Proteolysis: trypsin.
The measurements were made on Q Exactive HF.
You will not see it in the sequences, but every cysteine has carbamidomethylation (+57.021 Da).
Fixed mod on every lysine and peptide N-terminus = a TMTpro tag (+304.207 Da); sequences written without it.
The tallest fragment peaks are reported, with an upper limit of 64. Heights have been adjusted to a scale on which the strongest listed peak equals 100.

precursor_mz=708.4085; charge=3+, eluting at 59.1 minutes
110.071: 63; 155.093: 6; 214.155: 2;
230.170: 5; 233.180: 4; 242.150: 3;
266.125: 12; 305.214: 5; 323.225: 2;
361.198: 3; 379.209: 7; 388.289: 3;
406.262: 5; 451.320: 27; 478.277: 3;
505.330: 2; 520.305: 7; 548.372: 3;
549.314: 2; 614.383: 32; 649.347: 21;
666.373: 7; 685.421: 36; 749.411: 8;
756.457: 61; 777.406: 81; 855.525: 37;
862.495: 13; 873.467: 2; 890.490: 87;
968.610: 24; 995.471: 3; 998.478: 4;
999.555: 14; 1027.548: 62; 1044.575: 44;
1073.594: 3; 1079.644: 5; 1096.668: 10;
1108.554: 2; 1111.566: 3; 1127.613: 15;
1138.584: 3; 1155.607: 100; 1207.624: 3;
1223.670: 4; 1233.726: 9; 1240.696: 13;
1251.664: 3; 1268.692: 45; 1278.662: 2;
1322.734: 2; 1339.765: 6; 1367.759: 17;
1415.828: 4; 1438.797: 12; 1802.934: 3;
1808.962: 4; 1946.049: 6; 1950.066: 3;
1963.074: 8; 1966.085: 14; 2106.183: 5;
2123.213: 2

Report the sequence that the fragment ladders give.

The neutral mass is 2122.204 Da for the 3+ precursor at m/z 708.4085.

The y ions, taken from the C-terminus, build up from water plus a proton (19.018):
y1 451.320: +432.302 = K(+304.21)
y2 614.383: +163.063 = Y
y3 685.421: +71.038 = A
y4 756.457: +71.036 = A
y5 855.525: +99.068 = V
y6 968.610: +113.085 = L/I
y7 1096.668: +128.058 = Q
y8 1233.726: +137.058 = H
From the end of the y ladder to the whole peptide (MH+): 889.48 = an unassigned stretch

The b series goes from the N-terminus, and its starting value is a proton (1.007):
b1 406.262: +405.255 = T with the terminal +304.21
b2 520.305: +114.043 = N
b3 649.347: +129.042 = E
b4 777.406: +128.059 = Q
b5 890.490: +113.084 = L/I
b6 1027.548: +137.058 = H
b7 1155.607: +128.059 = Q
b8 1268.692: +113.085 = L/I
b9 1367.759: +99.067 = V
b10 1438.797: +71.038 = A
Gap between the last b ion and the whole peptide (MH+, less water): 666.40 = an unassigned stretch

Sequence matched: TNEQIHQLVAAYK (theoretical mass 2122.203 Da). The steps do not tell L from I, so the letters chosen there are not shown by the ladders.

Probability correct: 99%
Fragment annotation:
451.320  y1
614.383  y2
685.421  y3
756.457  y4
855.525  y5
968.610  y6
1096.668  y7
1233.726  y8
406.262  b1
520.305  b2
649.347  b3
777.406  b4
890.490  b5
1027.548  b6
1155.607  b7
1268.692  b8
1367.759  b9
1438.797  b10
1079.644  y7-NH3
873.467  b5-NH3
1138.584  b7-NH3
1251.664  b8-NH3
749.411  a4
862.495  a5
999.555  a6
1127.613  a7
1240.696  a8
1339.765  a9
2123.213  parent
214.155  int(QI-CO)
242.150  int(QI)
266.125  int(HQ)
379.209  int(QIH)
478.277  int(HQLV)
110.071  H immonium
305.214  whole tag